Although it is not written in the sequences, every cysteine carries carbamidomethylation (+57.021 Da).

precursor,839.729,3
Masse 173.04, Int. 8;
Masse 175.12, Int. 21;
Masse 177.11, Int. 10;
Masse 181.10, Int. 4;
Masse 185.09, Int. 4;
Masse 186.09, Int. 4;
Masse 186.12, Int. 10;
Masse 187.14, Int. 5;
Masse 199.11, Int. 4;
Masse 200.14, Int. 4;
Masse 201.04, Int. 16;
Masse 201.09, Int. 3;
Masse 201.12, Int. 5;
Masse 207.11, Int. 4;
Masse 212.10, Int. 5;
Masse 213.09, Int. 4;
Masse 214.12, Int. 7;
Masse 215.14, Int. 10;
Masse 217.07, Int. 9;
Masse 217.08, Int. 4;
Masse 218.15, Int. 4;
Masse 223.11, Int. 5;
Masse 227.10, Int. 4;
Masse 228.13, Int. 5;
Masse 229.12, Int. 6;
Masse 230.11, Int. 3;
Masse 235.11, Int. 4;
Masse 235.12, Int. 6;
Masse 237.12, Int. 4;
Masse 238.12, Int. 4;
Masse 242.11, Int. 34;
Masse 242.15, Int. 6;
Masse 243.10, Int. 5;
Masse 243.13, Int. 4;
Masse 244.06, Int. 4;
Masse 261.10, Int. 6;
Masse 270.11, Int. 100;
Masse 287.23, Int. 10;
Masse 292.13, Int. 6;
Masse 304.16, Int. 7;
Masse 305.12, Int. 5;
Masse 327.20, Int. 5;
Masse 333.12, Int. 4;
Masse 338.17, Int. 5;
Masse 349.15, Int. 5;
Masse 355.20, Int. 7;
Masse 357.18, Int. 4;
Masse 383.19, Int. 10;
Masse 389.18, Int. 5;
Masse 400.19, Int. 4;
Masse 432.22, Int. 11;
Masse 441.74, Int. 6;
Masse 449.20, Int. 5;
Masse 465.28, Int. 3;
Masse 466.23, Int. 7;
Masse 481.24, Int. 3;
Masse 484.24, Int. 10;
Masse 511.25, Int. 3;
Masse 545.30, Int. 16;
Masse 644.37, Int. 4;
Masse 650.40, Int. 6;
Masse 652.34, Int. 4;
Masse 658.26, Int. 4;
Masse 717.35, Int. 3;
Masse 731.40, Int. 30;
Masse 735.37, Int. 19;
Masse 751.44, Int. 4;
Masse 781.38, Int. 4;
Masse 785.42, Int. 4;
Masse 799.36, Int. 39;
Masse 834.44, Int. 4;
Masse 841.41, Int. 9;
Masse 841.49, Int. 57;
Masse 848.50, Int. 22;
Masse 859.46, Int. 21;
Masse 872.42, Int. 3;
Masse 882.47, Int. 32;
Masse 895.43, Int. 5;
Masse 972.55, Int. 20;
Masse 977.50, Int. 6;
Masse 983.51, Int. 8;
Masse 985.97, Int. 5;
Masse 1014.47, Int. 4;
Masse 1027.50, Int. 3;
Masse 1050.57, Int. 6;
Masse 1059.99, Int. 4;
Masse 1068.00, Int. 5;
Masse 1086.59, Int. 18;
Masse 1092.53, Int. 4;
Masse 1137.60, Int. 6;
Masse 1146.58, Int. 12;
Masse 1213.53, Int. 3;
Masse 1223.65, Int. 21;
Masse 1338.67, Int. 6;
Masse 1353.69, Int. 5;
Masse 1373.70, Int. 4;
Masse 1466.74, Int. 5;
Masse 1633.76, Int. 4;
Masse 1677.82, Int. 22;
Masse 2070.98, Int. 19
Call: (+26.02)-NELTYQM(+15.99)EQDHNLQSVLQER
Probability correct: 85%
Other contenders: other (15%)
Calculated mass: 2516.1602 Da
Intensity explained: 39%
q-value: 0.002
Protein's organism: Mus musculus
Precursor neutral mass: 2516.165 Da
Ion assignments: 175.12 [y1], 304.16 [y2], 432.22 [y3], 545.30 [y4], 644.37 [y5], 731.40 [y6], 859.46 [y7], 972.55 [y8], 1086.59 [y9], 1223.65 [y10], 1338.67 [y11], 1466.74 [y12], 1068.00 [y17++], 270.11 [b2], 383.19 [b3], 484.24 [b4], 2070.98 [y17-CH4SO], 466.23 [b4-H2O], 242.11 [a2], 355.20 [a3]

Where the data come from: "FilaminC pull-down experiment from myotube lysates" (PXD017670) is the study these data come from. The study covers Homo sapiens and Mus musculus. Pull-down study testing whether FILIP1 and other myotube proteins bind differently to two filamin C (FLNc) fragments. His-tagged FLNc domains 1-3 and domains 18-21 on Ni-NTA beads were used as bait in lysates of differentiated mouse C2 myotubes, with empty beads as control; one gel band per lane was analysed. Sample details: strain: C2 myotubes; material: myotube lysate pull-down eluate (gel band). Peptides were produced with trypsin as the protease. Spectrometer: Q Exactive. Charge deconvolution was applied to those fragments whose charge was readable.